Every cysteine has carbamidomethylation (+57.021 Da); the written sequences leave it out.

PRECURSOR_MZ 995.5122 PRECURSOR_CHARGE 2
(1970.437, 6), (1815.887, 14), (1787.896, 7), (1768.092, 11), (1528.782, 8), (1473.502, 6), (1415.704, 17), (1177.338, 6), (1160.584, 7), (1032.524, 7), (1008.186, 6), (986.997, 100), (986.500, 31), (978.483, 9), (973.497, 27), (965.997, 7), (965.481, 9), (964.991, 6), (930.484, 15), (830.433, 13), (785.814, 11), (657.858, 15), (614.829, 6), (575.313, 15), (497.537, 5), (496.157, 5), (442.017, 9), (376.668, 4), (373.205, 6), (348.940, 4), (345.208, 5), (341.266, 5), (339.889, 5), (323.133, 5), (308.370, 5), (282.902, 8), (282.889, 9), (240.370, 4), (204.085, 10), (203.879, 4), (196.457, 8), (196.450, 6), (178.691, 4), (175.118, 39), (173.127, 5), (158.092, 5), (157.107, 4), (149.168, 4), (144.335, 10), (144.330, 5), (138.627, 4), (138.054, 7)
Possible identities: {"RTTLQTEQLNTELSAER": "90%"}
Molecular formula: C81H140N26O32 | Calculated mass: 1989.0127 Da | Precursor mass error: -1.4 ppm | Cleavages seen: 5 of 16 | Source protein: Myosin-9 (MYH9, A0A671YFK1) | Protein's organism: Sparus aurata | Residues the ladder does not order: R1-E7, L9-E12, S14-E16
Peaks accounted for:
(1970.437, 6) <?>, (1815.887, 14) <b16>, (1787.896, 7) <a16>, (1768.092, 11) <?>, (1528.782, 8) <b13>, (1473.502, 6) <?>, (1415.704, 17) <b12>, (1177.338, 6) <?>, (1160.584, 7) <y10>, (1032.524, 7) <y9>, (1008.186, 6) <?>, (986.997, 100) <precursor-17^2+>, (986.500, 31) <precursor-18^2+>, (978.483, 9) <?>, (973.497, 27) <?>, (965.997, 7) <?>, (965.481, 9) <?>, (964.991, 6) <?>, (930.484, 15) <?>, (830.433, 13) <b7>, (785.814, 11) <?>, (657.858, 15) <?>, (614.829, 6) <?>, (575.313, 15) <y5>, (497.537, 5) <?>, (496.157, 5) <?>, (442.017, 9) <?>, (376.668, 4) <?>, (373.205, 6) <?>, (348.940, 4) <?>, (345.208, 5) <?>, (341.266, 5) <?>, (339.889, 5) <?>, (323.133, 5) <?>, (308.370, 5) <?>, (282.902, 8) <?>, (282.889, 9) <?>, (240.370, 4) <?>, (204.085, 10) <?>, (203.879, 4) <?>, (196.457, 8) <?>, (196.450, 6) <?>, (178.691, 4) <?>, (175.118, 39) <y1>, (173.127, 5) <?>, (158.092, 5) <y1-17>, (157.107, 4) <y1-18>, (149.168, 4) <?>, (144.335, 10) <?>, (144.330, 5) <?>, (138.627, 4) <?>, (138.054, 7) <?>

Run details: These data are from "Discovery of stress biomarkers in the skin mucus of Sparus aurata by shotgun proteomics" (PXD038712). Sample: Sparus aurata. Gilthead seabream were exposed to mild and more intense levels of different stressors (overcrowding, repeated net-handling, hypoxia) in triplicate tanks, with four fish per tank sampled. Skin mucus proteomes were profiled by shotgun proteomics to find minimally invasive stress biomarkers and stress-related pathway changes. The sample: material: skin mucus; treatment: hypoxia. The proteins had been digested by trypsin. Measured on Q Exactive.